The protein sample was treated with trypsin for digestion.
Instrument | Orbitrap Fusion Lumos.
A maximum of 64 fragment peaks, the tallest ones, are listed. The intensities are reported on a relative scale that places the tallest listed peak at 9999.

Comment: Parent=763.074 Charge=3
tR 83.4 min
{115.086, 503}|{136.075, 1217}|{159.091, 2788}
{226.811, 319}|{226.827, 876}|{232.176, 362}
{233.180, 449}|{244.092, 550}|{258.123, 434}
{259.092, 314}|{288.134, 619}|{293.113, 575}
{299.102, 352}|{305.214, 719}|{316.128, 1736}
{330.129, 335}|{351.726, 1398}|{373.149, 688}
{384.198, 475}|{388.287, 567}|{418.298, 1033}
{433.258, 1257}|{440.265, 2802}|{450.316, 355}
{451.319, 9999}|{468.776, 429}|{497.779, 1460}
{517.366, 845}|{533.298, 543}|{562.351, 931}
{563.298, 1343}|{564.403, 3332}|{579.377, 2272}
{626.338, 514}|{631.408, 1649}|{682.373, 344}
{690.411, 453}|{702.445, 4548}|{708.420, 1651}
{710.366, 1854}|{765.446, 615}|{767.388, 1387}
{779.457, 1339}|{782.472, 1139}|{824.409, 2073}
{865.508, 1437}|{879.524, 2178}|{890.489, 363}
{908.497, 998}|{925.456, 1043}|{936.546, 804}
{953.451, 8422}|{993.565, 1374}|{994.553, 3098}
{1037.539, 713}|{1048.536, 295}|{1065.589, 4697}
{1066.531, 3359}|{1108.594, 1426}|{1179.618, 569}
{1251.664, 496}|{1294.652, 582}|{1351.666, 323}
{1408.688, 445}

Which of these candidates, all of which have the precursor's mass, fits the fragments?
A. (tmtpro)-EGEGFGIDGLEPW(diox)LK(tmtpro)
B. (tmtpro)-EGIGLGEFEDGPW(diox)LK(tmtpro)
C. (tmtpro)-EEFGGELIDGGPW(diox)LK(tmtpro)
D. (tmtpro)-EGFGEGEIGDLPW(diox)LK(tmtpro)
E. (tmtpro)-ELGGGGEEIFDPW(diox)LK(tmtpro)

C, i.e. (tmtpro)-EEFGGELIDGGPW(diox)LK(tmtpro). Looking at matched b and y ions, we get 7 for A, 9 for B, 19 for C, 7 for D and 8 for E.

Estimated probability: 90%
Peak labels: y1 451.319, b6 953.451, b7 1066.531, y2 564.403, y4++ 440.265, imm. W 159.091, y4 879.524, b5 824.409, b3 710.366, int PW(diox) 316.128, y7 1108.594, b4 767.388, y6 993.565, b2 563.298, y3 782.472, a6 925.456, y5 936.546, whole tag 305.214, int GPW(diox) 373.149, int PW(diox)-CO 288.134, y3-NH3 765.446, b9 1294.652, b8 1179.618, int GGE 244.092, b11 1408.688, y5++ 468.776, a3 682.373, b10 1351.666